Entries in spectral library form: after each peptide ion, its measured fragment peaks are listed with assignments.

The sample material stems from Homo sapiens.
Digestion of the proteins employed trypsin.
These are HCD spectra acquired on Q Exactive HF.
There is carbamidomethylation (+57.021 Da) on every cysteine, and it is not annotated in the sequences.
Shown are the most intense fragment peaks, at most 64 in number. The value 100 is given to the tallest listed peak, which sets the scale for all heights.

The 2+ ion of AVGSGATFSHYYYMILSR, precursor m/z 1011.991
m_z 143.118, intensity 39, assignment a2
m_z 171.113, intensity 27, assignment b2
m_z 175.119, intensity 26, assignment y1
m_z 184.072, intensity 8
m_z 212.103, intensity 5, assignment GAT-H2O internal
m_z 216.098, intensity 5, assignment SGA internal
m_z 225.098, intensity 12, assignment SH internal
m_z 228.134, intensity 12, assignment b3
m_z 230.114, intensity 7, assignment GAT internal
m_z 245.125, intensity 14, assignment y2-NH3
m_z 255.109, intensity 6
m_z 262.151, intensity 23, assignment y2
m_z 273.118, intensity 18, assignment GSGA internal
m_z 299.136, intensity 10
m_z 301.129, intensity 6, assignment HY internal
m_z 315.168, intensity 5, assignment b4
m_z 326.146, intensity 8
m_z 327.167, intensity 6
m_z 344.157, intensity 8
m_z 356.155, intensity 10
m_z 358.210, intensity 8, assignment y3-NH3
m_z 374.168, intensity 7
m_z 375.234, intensity 30, assignment y3
m_z 388.161, intensity 8, assignment SHY internal
m_z 398.202, intensity 7
m_z 415.230, intensity 7, assignment a6
m_z 425.213, intensity 6, assignment b6-H2O
m_z 427.195, intensity 6
m_z 443.223, intensity 6, assignment b6
m_z 455.220, intensity 7
m_z 488.319, intensity 19, assignment y4
m_z 503.225, intensity 7
m_z 526.260, intensity 10, assignment b7-H2O
m_z 544.268, intensity 7, assignment b7
m_z 619.361, intensity 24, assignment y5
m_z 673.329, intensity 6, assignment b8-H2O
m_z 760.360, intensity 6, assignment b9-H2O
m_z 782.422, intensity 44, assignment y6
m_z 887.438, intensity 8, assignment a10
m_z 897.419, intensity 8, assignment b10-H2O
m_z 908.389, intensity 5
m_z 915.430, intensity 10, assignment b10
m_z 926.935, intensity 16, assignment y16++
m_z 927.922, intensity 5
m_z 945.485, intensity 79, assignment y7
m_z 1050.499, intensity 8, assignment a11
m_z 1071.487, intensity 5
m_z 1078.494, intensity 11, assignment b11
m_z 1108.549, intensity 100, assignment y8
m_z 1241.561, intensity 8, assignment b12
m_z 1245.611, intensity 69, assignment y9
m_z 1314.623, intensity 8, assignment y10-H2O
m_z 1332.644, intensity 83, assignment y10
m_z 1404.624, intensity 9, assignment b13
m_z 1479.711, intensity 55, assignment y11
m_z 1535.655, intensity 5, assignment b14
m_z 1536.683, intensity 6
m_z 1580.758, intensity 39, assignment y12
m_z 1651.781, intensity 9, assignment y13
m_z 1652.805, intensity 9
m_z 1708.810, intensity 13, assignment y14
m_z 1709.793, intensity 12
m_z 1710.832, intensity 6
m_z 1852.857, intensity 11, assignment y16
Conf.: 0.99